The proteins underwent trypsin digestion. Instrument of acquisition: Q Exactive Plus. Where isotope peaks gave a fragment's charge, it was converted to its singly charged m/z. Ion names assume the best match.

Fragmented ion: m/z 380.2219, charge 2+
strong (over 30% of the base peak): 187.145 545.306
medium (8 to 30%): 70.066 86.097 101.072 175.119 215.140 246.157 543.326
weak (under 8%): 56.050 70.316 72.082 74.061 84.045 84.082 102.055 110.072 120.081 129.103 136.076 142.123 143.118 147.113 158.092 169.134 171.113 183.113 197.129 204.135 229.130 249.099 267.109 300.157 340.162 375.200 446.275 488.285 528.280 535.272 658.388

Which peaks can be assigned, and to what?
175.119 y(1) | 246.157 y(2) | 375.200 y(3) | 488.285 y(4) | 545.306 y(5) | 658.388 y(6) | 215.140 b(2) | 158.092 y(1)-NH3 | 229.130 y(2)-NH3 | 528.280 y(5)-NH3 | 197.129 b(2)-H2O | 74.061 a(1) | 187.145 a(2) | 143.118 internal IG-CO | 171.113 internal IG | 300.157 internal GIE | 84.045 imm. E-H2O | 86.097 imm. L/I | 102.055 imm. E

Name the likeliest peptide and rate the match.
TIGIEAR
Estimated probability: 0.99